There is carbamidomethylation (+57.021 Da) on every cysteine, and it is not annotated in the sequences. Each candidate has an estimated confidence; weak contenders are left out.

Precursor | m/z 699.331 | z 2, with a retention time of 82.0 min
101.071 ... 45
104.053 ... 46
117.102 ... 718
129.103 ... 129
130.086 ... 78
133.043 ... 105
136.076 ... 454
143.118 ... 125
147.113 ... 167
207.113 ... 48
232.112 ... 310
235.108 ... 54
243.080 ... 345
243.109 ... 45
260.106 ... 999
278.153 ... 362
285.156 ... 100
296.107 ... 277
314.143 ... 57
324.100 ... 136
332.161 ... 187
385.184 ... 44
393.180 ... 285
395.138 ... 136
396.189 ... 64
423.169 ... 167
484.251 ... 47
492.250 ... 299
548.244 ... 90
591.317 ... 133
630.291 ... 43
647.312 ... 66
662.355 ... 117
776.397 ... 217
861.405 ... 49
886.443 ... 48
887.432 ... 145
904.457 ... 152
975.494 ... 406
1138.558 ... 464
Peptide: VCYAQNAVVDMK [0.99]
Intensity explained: 77% | Cleavages seen: 10 of 11 | Protein's organism: Caenorhabditis elegans | Precursor neutral mass: 1396.647 Da
What each peak is:
b2	260.11
y10	1138.56
immonium Y	136.08
y9	975.49
y2	278.15
a2	232.11
y4	492.25
y3	393.18
int. CY-CO	296.11
y7	776.40
b3	423.17
y1	147.11
y8	904.46
y8-NH3	887.43
int. CYA	395.14
int. CY	324.10
y5	591.32
y1-H2O	129.10
y6	662.36
immonium C(cam)	133.04
int. NAV	285.16
y1-NH3	130.09
int. YA	235.11
y8-H2O	886.44
int. YA-CO	207.11
immonium M	104.05
int. QN	243.11
immonium Q	101.07
int. AQNA	385.18

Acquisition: Species: Caenorhabditis elegans. Conditions of this sample: material: whole animals, neuronal proteins labelled by TurboID; genotype: pan-neuronal pkc-1(A160E) gain of function; pan-neuronal TurboID; time: young adult; extract: streptavidin-enriched proteins, total peptides. Proteins were subjected to digestion with trypsin. Fragmentation by HCD; spectra measured on Q Exactive HF.